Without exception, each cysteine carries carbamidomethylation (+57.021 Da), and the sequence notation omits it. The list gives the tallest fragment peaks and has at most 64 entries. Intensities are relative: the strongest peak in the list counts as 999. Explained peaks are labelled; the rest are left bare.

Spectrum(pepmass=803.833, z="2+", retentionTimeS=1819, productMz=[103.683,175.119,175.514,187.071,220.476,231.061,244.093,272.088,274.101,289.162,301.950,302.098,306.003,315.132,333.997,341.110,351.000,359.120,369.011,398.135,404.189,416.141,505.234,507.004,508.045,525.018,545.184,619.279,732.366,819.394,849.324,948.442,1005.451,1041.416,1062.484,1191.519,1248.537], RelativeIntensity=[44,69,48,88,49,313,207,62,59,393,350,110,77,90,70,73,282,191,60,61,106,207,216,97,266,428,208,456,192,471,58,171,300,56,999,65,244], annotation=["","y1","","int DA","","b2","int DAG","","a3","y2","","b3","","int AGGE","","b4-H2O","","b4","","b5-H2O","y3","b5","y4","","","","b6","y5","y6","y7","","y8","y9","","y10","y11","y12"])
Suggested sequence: DDAGGEGGESINTDNR
Est. probability: 99%
Explained intensity: 73%
Bond coverage: 14 of 15
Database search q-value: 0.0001
Precursor neutral mass: 1605.651 Da
Residues the ladder does not order: none

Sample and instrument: This one is from Arabidopsis thaliana. Conditions of this sample: strain: Columbia-0; genotype: wild type. Proteolysis: trypsin. Acquisition details: instrument Q Exactive HF, fragmentation HCD.